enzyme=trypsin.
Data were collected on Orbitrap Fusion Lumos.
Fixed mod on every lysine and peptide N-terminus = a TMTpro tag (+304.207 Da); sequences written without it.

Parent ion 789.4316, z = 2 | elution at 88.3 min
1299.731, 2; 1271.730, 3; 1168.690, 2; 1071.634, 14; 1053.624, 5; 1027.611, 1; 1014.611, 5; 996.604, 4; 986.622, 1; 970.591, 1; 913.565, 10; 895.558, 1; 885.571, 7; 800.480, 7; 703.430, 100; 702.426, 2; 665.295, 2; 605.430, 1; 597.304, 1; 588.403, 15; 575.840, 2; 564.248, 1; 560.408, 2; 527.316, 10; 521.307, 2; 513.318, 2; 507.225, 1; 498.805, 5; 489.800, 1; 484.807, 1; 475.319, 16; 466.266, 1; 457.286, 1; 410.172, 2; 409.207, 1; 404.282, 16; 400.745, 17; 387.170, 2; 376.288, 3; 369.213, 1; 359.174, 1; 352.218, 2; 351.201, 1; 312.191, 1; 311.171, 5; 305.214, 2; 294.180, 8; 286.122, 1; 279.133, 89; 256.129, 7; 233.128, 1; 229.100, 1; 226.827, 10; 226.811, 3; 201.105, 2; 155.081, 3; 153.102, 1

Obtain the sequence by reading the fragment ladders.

Precursor m/z 789.4316 at 2+ works out to 1576.849 Da neutral mass.

y series, read from the C-terminus, starting from water plus a proton (19.018):
y2 279.133: +260.115 = a gap that fits L/I + M(+15.99), or P + Y (order open)
y3 410.172: +131.039 = M
y4 507.225: +97.053 = P
y5 564.248: +57.023 = G
y6 665.295: +101.047 = T
Between the last y ion and the whole peptide (MH+): 912.56 = a stretch of undetermined residues

b series, read from the N-terminus, beginning at a proton (1.007):
b1 404.282: +403.275 = V with the terminal +304.21
b2 475.319: +71.037 = A
b3 588.403: +113.084 = L/I
b4 703.430: +115.027 = D
b5 800.480: +97.050 = P
b6 913.565: +113.085 = L/I
b7 1014.611: +101.046 = T
b8 1071.634: +57.023 = G
b9 1168.690: +97.056 = P
b10 1299.731: +131.041 = M
Last b ion to MH+ minus water: 260.11 = a gap that fits L/I + M(+15.99), or P + Y (order open)

Together the steps give VALDPLTGPM[260.115 Da], with each open stretch written as its mass. L stands for leucine or isoleucine, which have the same mass.

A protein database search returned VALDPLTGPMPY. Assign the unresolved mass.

260.115: PY, 260.116 by calculation
Total: 1576.850 Da calculated, 1576.849 Da from the precursor.

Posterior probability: 0.99
Annotated peaks:
- 155.08: int(GP)
- 201.11: int(PM-CO)
- 229.10: int(PM)
- 256.13: int(TGP)
- 279.13: y2
- 286.12: int(GPM)
- 294.18: int(PLT-H2O)
- 305.21: tag ion
- 312.19: int(PLT)
- 369.21: int(PLTG)
- 376.29: a1
- 387.17: int(TGPM)
- 404.28: b1
- 410.17: y3
- 466.27: int(PLTGP)
- 475.32: b2
- 507.23: y4
- 560.41: a3
- 564.25: y5
- 588.40: b3
- 597.30: int(PLTGPM)
- 665.30: y6
- 703.43: b4
- 800.48: b5
- 885.57: a6
- 895.56: b6-H2O
- 913.57: b6
- 986.62: a7
- 996.60: b7-H2O
- 1014.61: b7
- 1053.62: b8-H2O
- 1071.63: b8
- 1168.69: b9
- 1271.73: a10
- 1299.73: b10